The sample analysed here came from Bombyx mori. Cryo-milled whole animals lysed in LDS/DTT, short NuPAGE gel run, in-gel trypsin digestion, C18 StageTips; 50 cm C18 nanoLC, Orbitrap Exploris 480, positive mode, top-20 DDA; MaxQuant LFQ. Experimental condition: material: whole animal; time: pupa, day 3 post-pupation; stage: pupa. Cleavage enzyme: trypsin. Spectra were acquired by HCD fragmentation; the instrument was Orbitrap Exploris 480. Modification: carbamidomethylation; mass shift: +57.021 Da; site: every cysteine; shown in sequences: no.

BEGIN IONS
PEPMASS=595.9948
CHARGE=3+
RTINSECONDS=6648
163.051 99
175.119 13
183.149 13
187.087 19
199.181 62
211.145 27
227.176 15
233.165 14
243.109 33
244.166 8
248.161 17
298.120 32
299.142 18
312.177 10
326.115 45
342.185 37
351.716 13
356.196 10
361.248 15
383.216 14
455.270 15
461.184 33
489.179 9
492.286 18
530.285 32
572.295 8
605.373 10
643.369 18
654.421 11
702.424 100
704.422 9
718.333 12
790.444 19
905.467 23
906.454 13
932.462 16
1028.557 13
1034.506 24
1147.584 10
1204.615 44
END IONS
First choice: LLGGQIGLEDFIFAHR
Confidence: firm, 99%
Mods: none | Elemental formula: C83H128N22O22 | Monoisotopic mass: 1784.9574 Da | Matched intensity: 34% | Bond coverage: 11 of 15 | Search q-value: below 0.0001 | Precursor neutral mass: 1784.963 Da | Stretches of unproven order: G3-I6
Annotated peaks: 175.119 = y1 +R, 312.177 = y2 +H, 383.216 = y3 +A, 530.285 = y4 +F, 643.369 = y5 +I, 790.444 = y6 +F, 905.467 = y7 +D, 1034.506 = y8 +E, 1147.584 = y9 +L, 1204.615 = y10 +G, 227.176 = b2 +LL, 199.181 = a2, 243.109 = internal GGQ, 356.196 = internal LGGQ